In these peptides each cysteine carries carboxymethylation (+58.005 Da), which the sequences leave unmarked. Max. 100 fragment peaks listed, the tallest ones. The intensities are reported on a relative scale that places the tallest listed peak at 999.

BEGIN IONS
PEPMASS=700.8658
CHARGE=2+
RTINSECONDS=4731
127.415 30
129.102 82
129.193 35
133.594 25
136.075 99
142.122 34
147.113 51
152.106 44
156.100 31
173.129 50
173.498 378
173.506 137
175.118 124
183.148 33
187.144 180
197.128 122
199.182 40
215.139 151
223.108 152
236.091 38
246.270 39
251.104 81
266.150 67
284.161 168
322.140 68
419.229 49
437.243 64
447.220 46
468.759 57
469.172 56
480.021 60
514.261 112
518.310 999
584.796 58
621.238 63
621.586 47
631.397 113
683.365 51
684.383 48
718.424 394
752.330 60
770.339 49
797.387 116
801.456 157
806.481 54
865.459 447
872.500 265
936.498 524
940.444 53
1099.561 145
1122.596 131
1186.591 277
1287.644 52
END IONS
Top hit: LTSYAM[Oxidation]SIPFVR (confidence 0.99)
Modifications: oxidation on M6; Calculated monoisotopic mass: 1399.7170 Da; Explained intensity: 71%; Bond coverage: 9 of 11; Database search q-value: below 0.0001; Order not fixed by the main ion series: P9-V11
Explained peaks:
136.075: imm(Y)
175.118: y1
187.144: a2
197.128: b2-H2O
215.139: b2
223.108: internal-SY-CO
251.104: internal-SY
284.161: b3-H2O
322.140: internal-SYA
447.220: b4-H2O
468.759: y8²⁺
469.172: internal-SYAM[Oxidation]
518.310: y4
584.796: y10-H2O²⁺
631.397: y5
718.424: y6
752.330: b7-H2O
770.339: b7
865.459: y7
872.500: y8-CH4SO
936.498: y8
1099.561: y9
1122.596: y10-CH4SO
1186.591: y10
1287.644: y11

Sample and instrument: The biological material was derived from Sus scrofa. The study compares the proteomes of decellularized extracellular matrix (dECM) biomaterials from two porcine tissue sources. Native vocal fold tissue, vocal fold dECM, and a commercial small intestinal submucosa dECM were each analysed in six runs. Experimental condition: material: vocal fold; treatment: native (not decellularized). Proteins were cut into peptides with trypsin. The measurements were made on Orbitrap Fusion.